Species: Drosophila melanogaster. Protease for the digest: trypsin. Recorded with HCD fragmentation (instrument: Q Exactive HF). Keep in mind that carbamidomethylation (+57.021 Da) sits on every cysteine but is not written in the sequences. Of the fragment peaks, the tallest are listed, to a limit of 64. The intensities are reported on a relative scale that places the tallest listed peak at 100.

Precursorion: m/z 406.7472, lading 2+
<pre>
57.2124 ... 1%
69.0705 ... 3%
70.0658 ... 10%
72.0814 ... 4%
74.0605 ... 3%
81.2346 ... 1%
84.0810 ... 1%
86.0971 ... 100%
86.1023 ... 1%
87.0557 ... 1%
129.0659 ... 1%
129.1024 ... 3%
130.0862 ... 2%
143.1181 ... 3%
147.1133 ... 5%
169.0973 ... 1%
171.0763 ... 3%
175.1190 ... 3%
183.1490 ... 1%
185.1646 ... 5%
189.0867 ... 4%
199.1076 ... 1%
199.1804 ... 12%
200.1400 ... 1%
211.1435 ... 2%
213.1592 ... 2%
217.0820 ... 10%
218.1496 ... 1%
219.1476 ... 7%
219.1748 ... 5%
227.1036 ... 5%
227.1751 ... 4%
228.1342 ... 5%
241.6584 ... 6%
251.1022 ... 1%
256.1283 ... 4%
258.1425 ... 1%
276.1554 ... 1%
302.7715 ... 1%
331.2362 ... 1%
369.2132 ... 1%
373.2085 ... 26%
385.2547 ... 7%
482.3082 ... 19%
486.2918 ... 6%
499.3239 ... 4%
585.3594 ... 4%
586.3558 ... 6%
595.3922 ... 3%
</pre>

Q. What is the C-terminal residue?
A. Lysine [K].

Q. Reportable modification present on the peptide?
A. No modification to report.

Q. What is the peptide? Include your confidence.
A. GGIVLPEK (0.99)

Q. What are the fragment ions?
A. 86.0971: imm. L/I | 373.2085: y3 | 70.0658: imm. P | 486.2918: y4 | 185.1646: internal-IV-CO | 228.1342: b3 | 147.1133: y1 | 227.1036: internal-PE | 585.3594: y5 | 72.0814: imm. V | 129.1024: y1-H2O | 211.1435: internal-LP | 130.0862: y1-NH3 | 213.1592: internal-IV | 276.1554: y2 | 199.1076: internal-PE-CO | 183.1490: internal-LP-CO | 87.0557: a2 | 200.1400: a3 | 84.0810: imm. K-NH3 | 258.1425: y2-H2O

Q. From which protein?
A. 10 kDa heat shock protein, mitochondrial (Dmel\CG11267, Q9VU35), residues 28 to 35.